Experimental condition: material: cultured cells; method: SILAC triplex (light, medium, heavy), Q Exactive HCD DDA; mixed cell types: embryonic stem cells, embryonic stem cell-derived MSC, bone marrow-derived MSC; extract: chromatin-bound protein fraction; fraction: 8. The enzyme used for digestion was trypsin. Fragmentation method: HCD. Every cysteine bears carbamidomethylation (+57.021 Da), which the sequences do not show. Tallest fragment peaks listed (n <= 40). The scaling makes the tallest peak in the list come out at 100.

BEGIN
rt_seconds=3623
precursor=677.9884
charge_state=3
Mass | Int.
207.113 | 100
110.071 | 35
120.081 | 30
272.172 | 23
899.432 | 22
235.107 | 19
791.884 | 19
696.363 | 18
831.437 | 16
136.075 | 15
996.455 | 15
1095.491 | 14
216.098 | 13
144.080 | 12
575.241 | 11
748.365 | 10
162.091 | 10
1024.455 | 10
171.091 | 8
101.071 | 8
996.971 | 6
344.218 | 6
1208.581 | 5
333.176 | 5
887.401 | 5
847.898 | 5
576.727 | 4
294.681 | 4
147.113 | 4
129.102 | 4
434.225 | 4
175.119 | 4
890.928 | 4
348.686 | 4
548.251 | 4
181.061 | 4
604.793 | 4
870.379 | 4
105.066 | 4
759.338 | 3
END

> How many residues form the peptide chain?
Peptide length = 19 residues.

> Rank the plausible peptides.
1. SFSQSSSLIAHQGMHTGEK (99%)

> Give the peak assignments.
207.11 is a2 | 110.07 is Imm-H | 120.08 is Imm-F | 899.43 is y17^2+ | 235.11 is b2 | 791.88 is y15^2+ | 1095.49 is y10 | 216.10 is internal SQ | 748.37 is y14^2+ | 1024.46 is y9 | 101.07 is Imm-Q | 1208.58 is y11 | 333.18 is y3 | 887.40 is y8 | 147.11 is y1 | 129.10 is y1-18 | 434.23 is y4 | 890.93 is y17-17^2+ | 548.25 is y10^2+ | 604.79 is y11^2+ | 870.38 is y8-17 | 759.34 is y7

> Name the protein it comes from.
Zinc finger and SCAN domain-containing protein 2 (ZSCAN2, Q7Z7L9), residues 454 to 472.